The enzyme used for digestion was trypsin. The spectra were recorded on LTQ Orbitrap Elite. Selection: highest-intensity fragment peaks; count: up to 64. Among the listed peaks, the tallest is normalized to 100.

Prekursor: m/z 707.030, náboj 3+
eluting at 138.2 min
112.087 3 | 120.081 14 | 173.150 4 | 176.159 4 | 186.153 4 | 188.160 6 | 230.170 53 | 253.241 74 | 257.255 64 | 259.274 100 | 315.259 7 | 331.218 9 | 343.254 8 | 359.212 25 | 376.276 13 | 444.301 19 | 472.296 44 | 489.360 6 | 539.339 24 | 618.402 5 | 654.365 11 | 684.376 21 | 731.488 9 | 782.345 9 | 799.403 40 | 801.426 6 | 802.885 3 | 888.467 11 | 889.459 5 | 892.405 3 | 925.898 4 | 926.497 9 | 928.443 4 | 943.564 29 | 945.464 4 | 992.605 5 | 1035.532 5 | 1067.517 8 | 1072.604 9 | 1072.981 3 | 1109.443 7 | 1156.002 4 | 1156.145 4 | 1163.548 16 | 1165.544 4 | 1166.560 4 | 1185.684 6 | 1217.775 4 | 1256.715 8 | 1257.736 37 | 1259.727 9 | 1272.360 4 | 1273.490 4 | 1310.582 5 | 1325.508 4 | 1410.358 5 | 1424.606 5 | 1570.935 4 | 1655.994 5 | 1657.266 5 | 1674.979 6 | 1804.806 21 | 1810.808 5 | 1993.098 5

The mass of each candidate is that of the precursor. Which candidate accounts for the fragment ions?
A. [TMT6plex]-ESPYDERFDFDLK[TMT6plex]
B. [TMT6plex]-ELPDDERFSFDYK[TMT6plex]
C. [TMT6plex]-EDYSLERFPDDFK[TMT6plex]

Candidate B. Matches among the b and y ions: 3 for A, 11 for B and 2 for C.

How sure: very high, 99%
What each peak is:
112.087  Imm-R-17
120.081  Imm-F
230.170  whole tag
331.218  a1
359.212  b1
376.276  y1
444.301  a2
472.296  b2
539.339  y2
654.365  y3
684.376  b4
799.403  b5
801.426  y4
888.467  y5
928.443  b6
1035.532  y6
1067.517  b7-17
Probably co-isolated: [TMT6plex]-LEPDIELK[TMT6plex] (2+), giving y2 489.360, y3 618.402, y4 731.488, b6 926.497, y6 943.564, y7 1072.604